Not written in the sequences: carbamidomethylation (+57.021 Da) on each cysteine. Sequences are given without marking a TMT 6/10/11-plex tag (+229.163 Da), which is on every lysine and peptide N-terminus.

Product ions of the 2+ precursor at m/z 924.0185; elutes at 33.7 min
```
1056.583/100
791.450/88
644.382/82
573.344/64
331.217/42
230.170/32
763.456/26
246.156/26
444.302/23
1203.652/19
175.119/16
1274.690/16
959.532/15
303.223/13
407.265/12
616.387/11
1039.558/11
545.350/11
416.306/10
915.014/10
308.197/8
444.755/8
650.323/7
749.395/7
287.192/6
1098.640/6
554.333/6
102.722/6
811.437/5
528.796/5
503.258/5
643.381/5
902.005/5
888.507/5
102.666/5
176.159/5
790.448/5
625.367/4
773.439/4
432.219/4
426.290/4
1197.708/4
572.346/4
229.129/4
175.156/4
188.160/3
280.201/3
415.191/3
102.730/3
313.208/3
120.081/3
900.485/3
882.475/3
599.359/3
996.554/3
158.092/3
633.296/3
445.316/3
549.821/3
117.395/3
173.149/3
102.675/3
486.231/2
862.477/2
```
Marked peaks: 175.119: y1 | 246.156: y2 | 432.219: y4 | 503.258: y5 | 650.323: y6 | 749.395: y7 | 862.477: y8 | 959.532: y9 | 1056.583: y10 | 528.796: y10^2+ | 1203.652: y11 | 1274.690: y12 | 331.217: b1 | 444.302: b2 | 573.344: b3 | 644.382: b4 | 791.450: b5 | 888.507: b6 | 1098.640: b8 | 1197.708: b9 | 158.092: y1-NH3 | 229.129: y2-NH3 | 415.191: y4-NH3 | 486.231: y5-NH3 | 633.296: y6-NH3 | 1039.558: y10-NH3 | 426.290: b2-H2O | 773.439: b5-H2O | 303.223: a1 | 416.306: a2 | 545.350: a3 | 616.387: a4 | 763.456: a5 | 915.014: parent-H2O^2+ | 308.197: internal-PPI | 407.265: internal-PPIV | 554.333: internal-PPIVF | 625.367: internal-PPIVFA | 120.081: immonium F | 230.170: cleaved tag
Call: TIEAFPPIVFAGEAR 99%
Elemental formula: C84[13C]4H136N19[15N]O23
Monoisotopic mass: 1846.0192 Da
Mass error: +1.8 ppm
Matched intensity: 89%
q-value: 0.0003
Order not fixed by the main ion series: G12-E13

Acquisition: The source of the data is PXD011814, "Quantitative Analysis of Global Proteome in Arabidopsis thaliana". The sample was obtained from Arabidopsis thaliana. Conditions of this sample: material: seedling. The digest was prepared with trypsin. Instrument = Q Exactive; fragmentation = HCD.